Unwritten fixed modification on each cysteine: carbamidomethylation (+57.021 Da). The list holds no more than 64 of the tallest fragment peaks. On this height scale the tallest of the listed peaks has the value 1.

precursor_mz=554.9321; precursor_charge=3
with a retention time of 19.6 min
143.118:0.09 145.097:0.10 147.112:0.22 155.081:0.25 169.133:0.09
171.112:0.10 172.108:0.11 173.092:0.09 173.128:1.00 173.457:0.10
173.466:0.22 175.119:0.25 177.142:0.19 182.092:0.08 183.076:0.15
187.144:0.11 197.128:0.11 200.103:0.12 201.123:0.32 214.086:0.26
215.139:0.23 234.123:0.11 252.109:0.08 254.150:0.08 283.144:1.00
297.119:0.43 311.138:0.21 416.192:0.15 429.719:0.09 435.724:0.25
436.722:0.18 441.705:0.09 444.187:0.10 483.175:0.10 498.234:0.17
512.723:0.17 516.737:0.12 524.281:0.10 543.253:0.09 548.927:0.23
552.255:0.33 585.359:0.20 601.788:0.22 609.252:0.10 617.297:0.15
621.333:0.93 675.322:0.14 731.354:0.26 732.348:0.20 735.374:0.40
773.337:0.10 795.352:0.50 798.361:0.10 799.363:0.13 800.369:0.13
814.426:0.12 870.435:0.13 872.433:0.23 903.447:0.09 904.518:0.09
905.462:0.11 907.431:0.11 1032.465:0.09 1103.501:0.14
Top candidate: QANFVACHNP[+15.9949]AYVR
Assignment confidence: 0.30
Fragment assignments: a2 (172.108), y1 (175.119), b2-H2O (182.092), b2-NH3 (183.076), b2 (200.103), b3-NH3 (297.119), y7 2+ (436.722), b4-NH3 (444.187), int(ACHN) (483.175), b9-H2O 2+ (512.723), y8 2+ (516.737), b5-NH3 (543.253), parent-H2O 3+ (548.927), y9 2+ (552.255), y10 2+ (601.788), y5 (621.333), y11 2+ (675.322), y12 2+ (732.348), y6 (735.374), b7-H2O (773.337), y7 (872.433), y8 (1032.465), y9 (1103.501)

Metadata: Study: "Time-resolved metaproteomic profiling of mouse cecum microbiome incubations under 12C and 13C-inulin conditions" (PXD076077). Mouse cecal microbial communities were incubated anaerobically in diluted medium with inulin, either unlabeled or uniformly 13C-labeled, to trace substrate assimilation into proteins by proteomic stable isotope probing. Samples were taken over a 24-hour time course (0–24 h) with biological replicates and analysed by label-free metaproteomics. For digestion, trypsin was used. Data were collected with HCD fragmentation on Orbitrap Fusion.